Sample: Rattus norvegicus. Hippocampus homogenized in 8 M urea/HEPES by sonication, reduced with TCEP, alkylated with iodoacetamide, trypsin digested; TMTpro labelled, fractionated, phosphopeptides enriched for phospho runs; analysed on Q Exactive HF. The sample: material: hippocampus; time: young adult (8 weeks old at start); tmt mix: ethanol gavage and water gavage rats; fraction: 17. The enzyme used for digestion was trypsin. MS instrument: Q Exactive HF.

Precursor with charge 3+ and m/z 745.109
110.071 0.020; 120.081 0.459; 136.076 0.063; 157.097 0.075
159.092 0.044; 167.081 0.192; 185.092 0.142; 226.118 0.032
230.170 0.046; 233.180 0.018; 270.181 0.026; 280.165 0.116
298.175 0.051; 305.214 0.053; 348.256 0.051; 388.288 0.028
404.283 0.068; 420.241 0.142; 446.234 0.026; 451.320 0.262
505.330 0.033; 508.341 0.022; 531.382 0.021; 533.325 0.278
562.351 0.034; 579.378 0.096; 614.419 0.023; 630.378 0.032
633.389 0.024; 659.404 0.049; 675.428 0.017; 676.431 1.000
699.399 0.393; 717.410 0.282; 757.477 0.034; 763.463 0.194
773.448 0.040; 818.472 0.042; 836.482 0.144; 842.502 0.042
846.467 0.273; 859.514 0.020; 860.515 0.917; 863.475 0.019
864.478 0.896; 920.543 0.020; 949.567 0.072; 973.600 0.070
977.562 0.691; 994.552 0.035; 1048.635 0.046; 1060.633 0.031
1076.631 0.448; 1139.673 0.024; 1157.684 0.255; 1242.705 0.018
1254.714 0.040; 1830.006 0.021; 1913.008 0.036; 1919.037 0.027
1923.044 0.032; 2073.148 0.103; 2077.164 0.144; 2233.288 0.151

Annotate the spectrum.
y1 = 451.32; y2 = 579.38; y3 = 676.43; y4 = 763.46; y5 = 860.52; y6 = 973.60; y7 = 1060.63; y8 = 1157.68; b1 = 420.24; b2 = 533.33; b3 = 630.38; b4 = 717.41; b5 = 864.48; b6 = 977.56; b7 = 1076.63; y2-NH3 = 562.35; y3-NH3 = 659.40; y5-H2O = 842.50; y8-H2O = 1139.67; b4-H2O = 699.40; b5-H2O = 846.47; b9-H2O = 1242.71; a2 = 505.33; a5 = 836.48; a6 = 949.57; a7 = 1048.64; internal PS-CO = 157.10; internal PS-H2O = 167.08; internal PS = 185.09; internal PQ = 226.12; internal LPS-H2O = 280.17; internal LPS = 298.18; imm. F = 120.08; intact tag = 305.21

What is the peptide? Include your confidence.
[TMTpro]-DLPSFLVPSLPSPQK[TMTpro]
Estimated confidence: confident

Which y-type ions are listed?
y1, y2, y3, y4, y5, y6, y7 and y8.

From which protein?
Capping protein inhibiting regulator of actin dynamics (Cracd, A0ABK0LCY4), residues 901 to 915 (not unique: other genes encoding it, 1).